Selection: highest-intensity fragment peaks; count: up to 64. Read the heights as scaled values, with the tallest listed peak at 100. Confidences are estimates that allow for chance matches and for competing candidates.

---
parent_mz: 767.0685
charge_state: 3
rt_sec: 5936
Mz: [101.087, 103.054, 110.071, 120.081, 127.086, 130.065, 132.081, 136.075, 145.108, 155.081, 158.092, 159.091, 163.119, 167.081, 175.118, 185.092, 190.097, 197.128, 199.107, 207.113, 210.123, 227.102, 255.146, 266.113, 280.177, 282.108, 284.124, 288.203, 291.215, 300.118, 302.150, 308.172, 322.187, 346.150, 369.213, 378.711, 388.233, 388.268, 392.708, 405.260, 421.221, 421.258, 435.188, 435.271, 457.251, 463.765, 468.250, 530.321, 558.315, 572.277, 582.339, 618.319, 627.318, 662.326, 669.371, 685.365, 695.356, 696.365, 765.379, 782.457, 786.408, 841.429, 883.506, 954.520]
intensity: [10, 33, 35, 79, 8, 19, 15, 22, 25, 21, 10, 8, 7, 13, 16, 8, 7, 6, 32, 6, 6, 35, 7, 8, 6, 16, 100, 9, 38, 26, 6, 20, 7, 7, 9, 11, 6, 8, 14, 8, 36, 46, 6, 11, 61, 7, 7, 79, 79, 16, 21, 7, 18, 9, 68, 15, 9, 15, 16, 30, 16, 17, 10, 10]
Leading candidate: [+144.1021]-YLHPEGLPSDYTISFLFR
Estimated probability: 99%
Molecular formula: C107[13C]3H159N24[15N]O29
Calculated monoisotopic mass: 2298.1807 Da
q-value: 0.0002
Protein match: Collagen alpha-1(XIV) chain (COL14A1, Q05707)
Position in protein: 1276-1293
Precursor neutral mass: 2298.184 Da
Order not fixed by the main ion series: P4-E5, P8-D10
Fragment assignments: imm H = 110.071, imm F = 120.081, imm Y = 136.075, intact tag = 145.108, y1-17 = 158.092, int. PS-18 = 167.081, y1 = 175.118, int. PS = 185.092, int. PE-28 = 199.107, int. PE = 227.102, int. PEG-18 = 266.113, a1 = 280.177, int. PSD-18 = 282.108, int. PEG = 284.124, int. PSD = 300.118, b1 = 308.172, y2 = 322.187, b5^2+ = 392.708, b6^2+ = 421.221, b2 = 421.258, y3 = 435.271, a3 = 530.321, b3 = 558.315, y4 = 582.339, b10-18^2+ = 618.319, b10^2+ = 627.318, y5 = 669.371, y6 = 782.457, b6 = 841.429, y7 = 883.506, b7 = 954.520

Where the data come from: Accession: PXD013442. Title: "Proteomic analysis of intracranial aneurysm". Species of origin: Homo sapiens. Conditions of this sample: material: brain vessel tissue; groups in itraq mix: control and three intracranial aneurysm subgroups (pooled). For digestion, trypsin was used. Fragment spectra were generated by HCD and measured on LTQ Orbitrap.